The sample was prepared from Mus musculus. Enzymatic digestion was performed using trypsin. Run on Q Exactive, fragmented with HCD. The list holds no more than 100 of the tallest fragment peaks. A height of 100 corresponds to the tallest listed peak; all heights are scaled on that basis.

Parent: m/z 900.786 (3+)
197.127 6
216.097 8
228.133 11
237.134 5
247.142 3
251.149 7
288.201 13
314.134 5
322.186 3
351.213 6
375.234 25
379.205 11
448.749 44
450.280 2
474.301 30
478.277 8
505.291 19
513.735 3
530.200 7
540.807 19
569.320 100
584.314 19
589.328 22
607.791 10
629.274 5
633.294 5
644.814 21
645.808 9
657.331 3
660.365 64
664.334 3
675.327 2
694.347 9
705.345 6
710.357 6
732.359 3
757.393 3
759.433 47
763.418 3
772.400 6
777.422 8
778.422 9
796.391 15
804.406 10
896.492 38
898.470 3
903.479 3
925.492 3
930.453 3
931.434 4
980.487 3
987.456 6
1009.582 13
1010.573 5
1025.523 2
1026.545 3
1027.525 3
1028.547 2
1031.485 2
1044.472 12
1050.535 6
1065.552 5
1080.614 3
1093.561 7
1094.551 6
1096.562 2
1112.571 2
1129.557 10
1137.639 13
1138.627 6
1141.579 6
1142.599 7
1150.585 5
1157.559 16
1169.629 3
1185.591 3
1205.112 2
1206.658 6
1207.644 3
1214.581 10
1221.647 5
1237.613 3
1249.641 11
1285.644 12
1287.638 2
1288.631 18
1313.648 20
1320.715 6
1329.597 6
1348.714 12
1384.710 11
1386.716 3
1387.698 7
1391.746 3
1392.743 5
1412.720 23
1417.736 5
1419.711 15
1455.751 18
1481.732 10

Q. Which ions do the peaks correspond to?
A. 288.201 = y2 | 375.234 = y3 | 474.301 = y4 | 589.328 = y5 | 660.365 = y6 | 759.433 = y7 | 896.492 = y8 | 448.749 = y8 2+ | 1009.582 = y9 | 505.291 = y9 2+ | 1080.614 = y10 | 540.807 = y10 2+ | 1137.639 = y11 | 569.320 = y11 2+ | 1288.631 = y12 | 644.814 = y12 2+ | 1387.698 = y13 | 694.347 = y13 2+ | 772.400 = y15 2+ | 228.133 = b2 | 584.314 = b5 | 796.391 = b7 | 1044.472 = b9 | 1157.559 = b10 | 1214.581 = b11 | 607.791 = b11 2+ | 1313.648 = b12 | 657.331 = b12 2+ | 1412.720 = b13 | 664.334 = b6-NH3 | 513.735 = b9-H2O 2+ | 1093.561 = b10-CH4SO | 1150.585 = b11-CH4SO | 1249.641 = b12-CH4SO | 1348.714 = b13-CH4SO | 1129.557 = a10 | 237.134 = internal HV | 251.149 = internal LH | 314.134 = internal PDT | 322.186 = internal ALH | 379.205 = internal GALH

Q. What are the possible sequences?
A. VQAERPDTM(+15.99)LGVVC(+47.98)GALHVADVSLR
Reliability: 90%

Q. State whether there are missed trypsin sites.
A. None were missed.

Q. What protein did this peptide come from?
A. Acetyl-CoA carboxylase 1 (Acaca, Q5SWU9), residues 620 to 644.

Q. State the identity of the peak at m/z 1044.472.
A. m/z 1044.472 is identified as b9, representing the first 9 residues (VQAERPDTM), charge 1+.

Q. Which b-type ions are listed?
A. b2, b5, b7, b9, b10, b11, b12 and b13.